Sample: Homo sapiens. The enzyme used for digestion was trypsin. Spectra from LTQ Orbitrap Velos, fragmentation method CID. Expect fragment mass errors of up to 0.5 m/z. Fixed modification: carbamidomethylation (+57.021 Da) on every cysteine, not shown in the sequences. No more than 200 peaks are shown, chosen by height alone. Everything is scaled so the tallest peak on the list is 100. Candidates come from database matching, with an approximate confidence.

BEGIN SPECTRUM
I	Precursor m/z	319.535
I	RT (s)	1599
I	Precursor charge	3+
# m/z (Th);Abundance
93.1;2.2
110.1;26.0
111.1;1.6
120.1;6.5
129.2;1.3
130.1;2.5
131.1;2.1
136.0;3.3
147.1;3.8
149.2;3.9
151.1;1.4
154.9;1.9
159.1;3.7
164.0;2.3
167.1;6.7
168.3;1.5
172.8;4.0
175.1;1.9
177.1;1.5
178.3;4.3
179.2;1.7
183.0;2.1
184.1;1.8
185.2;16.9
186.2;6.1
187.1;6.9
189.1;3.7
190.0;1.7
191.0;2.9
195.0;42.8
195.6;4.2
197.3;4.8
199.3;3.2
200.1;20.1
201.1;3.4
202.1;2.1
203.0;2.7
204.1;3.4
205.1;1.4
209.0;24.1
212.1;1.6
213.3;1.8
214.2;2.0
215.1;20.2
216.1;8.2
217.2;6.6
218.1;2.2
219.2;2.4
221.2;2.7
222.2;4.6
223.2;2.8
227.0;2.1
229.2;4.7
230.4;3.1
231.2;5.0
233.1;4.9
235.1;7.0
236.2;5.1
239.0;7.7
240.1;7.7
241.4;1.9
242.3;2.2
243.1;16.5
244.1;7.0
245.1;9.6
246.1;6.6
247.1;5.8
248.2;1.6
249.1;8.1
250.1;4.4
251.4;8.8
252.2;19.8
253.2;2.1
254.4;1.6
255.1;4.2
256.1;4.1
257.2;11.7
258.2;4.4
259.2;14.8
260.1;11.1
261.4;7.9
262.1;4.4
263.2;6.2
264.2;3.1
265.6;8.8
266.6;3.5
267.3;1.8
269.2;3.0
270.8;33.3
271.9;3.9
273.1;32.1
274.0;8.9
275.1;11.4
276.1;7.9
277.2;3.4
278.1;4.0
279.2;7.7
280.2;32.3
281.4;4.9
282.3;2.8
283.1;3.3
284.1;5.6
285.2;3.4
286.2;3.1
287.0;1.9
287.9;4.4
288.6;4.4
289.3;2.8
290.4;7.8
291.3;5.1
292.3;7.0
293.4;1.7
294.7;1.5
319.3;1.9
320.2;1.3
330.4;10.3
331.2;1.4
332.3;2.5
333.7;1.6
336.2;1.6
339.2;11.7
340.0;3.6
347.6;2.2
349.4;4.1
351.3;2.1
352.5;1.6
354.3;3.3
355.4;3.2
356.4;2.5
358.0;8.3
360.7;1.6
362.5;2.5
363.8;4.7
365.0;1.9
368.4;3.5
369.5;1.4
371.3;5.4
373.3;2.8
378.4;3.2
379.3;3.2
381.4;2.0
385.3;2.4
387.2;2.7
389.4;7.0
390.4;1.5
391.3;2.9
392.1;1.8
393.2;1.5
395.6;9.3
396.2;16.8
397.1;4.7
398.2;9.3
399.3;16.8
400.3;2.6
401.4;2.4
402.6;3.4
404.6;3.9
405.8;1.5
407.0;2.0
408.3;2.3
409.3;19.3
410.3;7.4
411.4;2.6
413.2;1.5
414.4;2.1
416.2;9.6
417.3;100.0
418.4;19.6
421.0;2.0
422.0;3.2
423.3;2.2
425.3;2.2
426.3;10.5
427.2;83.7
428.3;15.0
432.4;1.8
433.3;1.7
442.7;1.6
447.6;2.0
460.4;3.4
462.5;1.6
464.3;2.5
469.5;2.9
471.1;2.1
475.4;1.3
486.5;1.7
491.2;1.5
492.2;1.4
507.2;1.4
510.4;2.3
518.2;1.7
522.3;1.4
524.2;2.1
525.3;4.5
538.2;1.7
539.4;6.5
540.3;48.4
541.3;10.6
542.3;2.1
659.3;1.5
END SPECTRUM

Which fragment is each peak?
185.2: y(1) +R(+10), 427.2: y(3) +EL, 540.3: y(4) +L, 270.8: y(4)(2+), 339.2: y(5)(2+) +H, 395.6: y(6)(2+) +I, 280.2: b(2) +R(+10)I, 417.3: b(3) +H, 409.3: y(3)-H2O, 399.3: b(3)-H2O, 252.2: a(2), 330.4: b(5)(2+) or y(5)-H2O(2+), 110.1: imm(H), 400.3: b(3)-H2O M+1, 410.3: y(3)-H2O M+1, 418.4: b(3) M+1, 428.3: y(3) M+1, 541.3: y(4) M+1

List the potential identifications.
R(+10)IHLELR(+10)
Posterior probability: 99%